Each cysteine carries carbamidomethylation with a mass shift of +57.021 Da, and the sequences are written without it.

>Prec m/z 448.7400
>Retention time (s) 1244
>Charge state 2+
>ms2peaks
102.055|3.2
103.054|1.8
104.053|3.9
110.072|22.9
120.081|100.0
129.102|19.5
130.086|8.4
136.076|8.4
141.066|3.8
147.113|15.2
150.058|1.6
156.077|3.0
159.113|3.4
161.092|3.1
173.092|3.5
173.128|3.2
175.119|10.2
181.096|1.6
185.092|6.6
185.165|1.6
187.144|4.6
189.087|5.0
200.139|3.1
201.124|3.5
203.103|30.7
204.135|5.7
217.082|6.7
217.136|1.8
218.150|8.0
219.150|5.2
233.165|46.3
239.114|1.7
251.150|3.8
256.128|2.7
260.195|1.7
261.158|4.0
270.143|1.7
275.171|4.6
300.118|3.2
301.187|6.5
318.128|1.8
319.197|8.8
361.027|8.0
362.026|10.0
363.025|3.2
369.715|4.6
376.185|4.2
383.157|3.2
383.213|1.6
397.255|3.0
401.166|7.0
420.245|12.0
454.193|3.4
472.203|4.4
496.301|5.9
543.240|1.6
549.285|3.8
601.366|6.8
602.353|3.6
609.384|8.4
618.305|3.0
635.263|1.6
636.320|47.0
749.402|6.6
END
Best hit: FISETTAK
Probability correct: 0.99
Formula: C40H65N9O14
Error: +0.4 ppm
Share of listed intensity explained: 66%
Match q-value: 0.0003
Protein's organism: Bacillus amyloliquefaciens
Order not shown by the fragments: none
Labelled peaks: 147.113 y1; 218.150 y2; 319.197 y3; 420.245 y4; 549.285 y5; 636.320 y6; 749.402 y7; 261.158 b2; 129.102 y1-H2O; 130.086 y1-NH3; 200.139 y2-H2O; 201.124 y2-NH3; 301.187 y3-H2O; 618.305 y6-H2O; 233.165 a2; 173.092 int. TA; 185.092 int. TT-H2O; 189.087 int. SE-CO; 203.103 int. TT; 217.082 int. SE; 300.118 int. SET-H2O; 318.128 int. SET; 102.055 imm E; 120.081 imm F

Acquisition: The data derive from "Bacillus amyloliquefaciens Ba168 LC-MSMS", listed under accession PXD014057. Sampled organism(s): Bacillus amyloliquefaciens. The sample: strain: Ba168 (CGMCC 6462); material: culture supernatant proteins; medium: inorganic nitrogen medium (glucose, ammonium sulfate); time: 72 h; extract: ammonium sulfate precipitate, tryptic digest. Digestion of the proteins employed trypsin. Recorded on Q Exactive.